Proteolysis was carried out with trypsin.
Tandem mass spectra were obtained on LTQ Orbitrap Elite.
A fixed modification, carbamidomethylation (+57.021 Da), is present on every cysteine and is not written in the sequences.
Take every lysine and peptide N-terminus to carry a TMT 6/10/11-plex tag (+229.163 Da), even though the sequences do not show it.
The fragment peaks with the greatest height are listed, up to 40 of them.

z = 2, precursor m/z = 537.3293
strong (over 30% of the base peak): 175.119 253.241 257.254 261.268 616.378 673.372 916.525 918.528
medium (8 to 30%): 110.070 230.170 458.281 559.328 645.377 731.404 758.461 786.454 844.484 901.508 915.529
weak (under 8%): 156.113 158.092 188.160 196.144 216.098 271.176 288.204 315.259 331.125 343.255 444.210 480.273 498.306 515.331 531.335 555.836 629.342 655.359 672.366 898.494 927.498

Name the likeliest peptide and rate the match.
- IDTNILR, firm, 98%

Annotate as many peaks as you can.
158.092 -> y1-NH3+, 175.119 -> y1+, 216.098 -> int TN, 230.170 -> cleaved tag, 271.176 -> y2-NH3+, 288.204 -> y2+, 315.259 -> a1+, 331.125 -> int DTN, 343.255 -> b1+, 444.210 -> int DTNI, 458.281 -> b2+, 498.306 -> y4-NH3+, 515.331 -> y4+, 531.335 -> a3+, 559.328 -> b3+, 616.378 -> y5+, 645.377 -> a4+, 655.359 -> b4-H2O+, 673.372 -> b4+, 731.404 -> y6+, 758.461 -> a5+, 786.454 -> b5+

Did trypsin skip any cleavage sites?
No missed cleavages.

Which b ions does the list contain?
b1, b2, b3, b4 and b5.